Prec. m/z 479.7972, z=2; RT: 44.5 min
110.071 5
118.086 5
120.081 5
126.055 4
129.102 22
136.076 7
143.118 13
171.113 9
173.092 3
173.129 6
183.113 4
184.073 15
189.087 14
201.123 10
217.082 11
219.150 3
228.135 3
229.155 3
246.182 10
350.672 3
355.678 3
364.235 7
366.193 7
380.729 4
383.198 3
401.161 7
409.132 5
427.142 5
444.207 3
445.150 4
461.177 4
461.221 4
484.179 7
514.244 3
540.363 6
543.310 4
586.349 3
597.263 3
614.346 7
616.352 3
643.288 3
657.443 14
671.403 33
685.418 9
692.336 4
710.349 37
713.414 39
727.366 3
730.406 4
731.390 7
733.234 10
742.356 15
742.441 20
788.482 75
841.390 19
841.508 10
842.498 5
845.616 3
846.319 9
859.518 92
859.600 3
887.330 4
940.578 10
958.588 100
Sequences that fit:
#1 VAMGRVVKV	99%
Calculated mass: 957.5794 Da; Mass error: +0.5 ppm; Intensity explained: 51%; Bond coverage: 6 of 8; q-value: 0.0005; Organism: Homo sapiens
Fragment ions:
958.588 parent
859.518 y8
788.482 y7
713.414 b7
657.443 y6
143.118 a2
246.182 y2
841.508 b8
685.418 a7
171.113 b2
614.346 b6
118.086 y1
842.498 y8-NH3
229.155 y2-NH3
586.349 a6

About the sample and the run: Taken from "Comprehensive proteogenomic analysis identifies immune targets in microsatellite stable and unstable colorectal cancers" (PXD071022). In terms of species, the sample is from Homo sapiens. The sample: material: primary tumor tissue (large intestine); clinical group: colorectal adenocarcinoma; extract: HLA class I peptides (W6/32 immunoprecipitation). Keep in mind that nobody digested this sample with a protease before measuring it. Mass spectrometer used: Orbitrap Ascend.